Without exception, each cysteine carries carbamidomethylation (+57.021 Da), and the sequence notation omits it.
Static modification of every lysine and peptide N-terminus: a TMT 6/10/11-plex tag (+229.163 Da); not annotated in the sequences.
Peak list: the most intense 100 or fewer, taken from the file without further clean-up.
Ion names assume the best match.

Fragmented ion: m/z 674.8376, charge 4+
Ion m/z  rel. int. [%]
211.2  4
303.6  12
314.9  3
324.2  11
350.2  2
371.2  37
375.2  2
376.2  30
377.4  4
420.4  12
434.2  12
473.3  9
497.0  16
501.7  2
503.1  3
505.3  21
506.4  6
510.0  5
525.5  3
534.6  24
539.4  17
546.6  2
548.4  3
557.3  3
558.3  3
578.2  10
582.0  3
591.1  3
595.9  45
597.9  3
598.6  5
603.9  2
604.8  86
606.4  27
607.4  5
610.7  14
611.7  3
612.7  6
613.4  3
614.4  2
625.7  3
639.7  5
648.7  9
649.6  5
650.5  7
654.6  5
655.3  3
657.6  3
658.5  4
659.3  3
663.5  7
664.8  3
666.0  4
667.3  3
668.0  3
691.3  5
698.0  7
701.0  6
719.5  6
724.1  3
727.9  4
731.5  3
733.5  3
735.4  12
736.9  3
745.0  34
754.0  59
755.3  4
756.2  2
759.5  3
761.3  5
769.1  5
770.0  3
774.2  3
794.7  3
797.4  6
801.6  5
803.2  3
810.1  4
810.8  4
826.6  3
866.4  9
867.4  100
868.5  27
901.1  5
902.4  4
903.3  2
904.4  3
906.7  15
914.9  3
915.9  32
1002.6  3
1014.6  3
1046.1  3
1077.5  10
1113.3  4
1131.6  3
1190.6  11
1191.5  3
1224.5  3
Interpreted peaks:
- y1, 376.2
- y2, 505.3
- y3, 606.4
- y3++, 303.6
- y4, 735.4
- y9++, 648.7
- y11++, 754.0
- y14++, 915.9
- b7, 1077.5
- b7++, 539.4
- b8, 1190.6
- y6-NH3, 904.4
- y11-H2O++, 745.0
- b6-H3PO4, 866.4
- b5++ or b6-H3PO4++, 434.2
- b5 or y13++, 867.4
- y1 isotope, 377.4
- y2 isotope, 506.4
- y3 isotope, 607.4
- b8 isotope, 1191.5
Rank 1: MES[Phospho]PIPILPLPT[Phospho]PDAETEK
Confidence in the match: firm, 99%
Alternatives: n/a
Modified residues: phosphorylation on S3 and phosphorylation on T12
Molecular formula: C109[13C]8H194N22[15N]2O41P2S
Intensity explained: 43%
Bond coverage: 8 of 18
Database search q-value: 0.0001
Neutral mass: 2695.321 Da
Order taken from the database: M1-I5, P6-I7, P9-L10, P11-A15

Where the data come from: Species sampled: Mus musculus. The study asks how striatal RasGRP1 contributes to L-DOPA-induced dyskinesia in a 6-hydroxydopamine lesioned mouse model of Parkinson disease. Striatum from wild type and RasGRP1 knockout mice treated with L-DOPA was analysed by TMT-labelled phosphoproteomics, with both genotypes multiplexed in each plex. Sample conditions: material: striatum; treatment: L-DOPA; extract: phosphopeptide enrichment (Fe-NTA). Digest: trypsin. Data were collected with CID fragmentation on Orbitrap Fusion. Fragment tolerance: 0.5 m/z.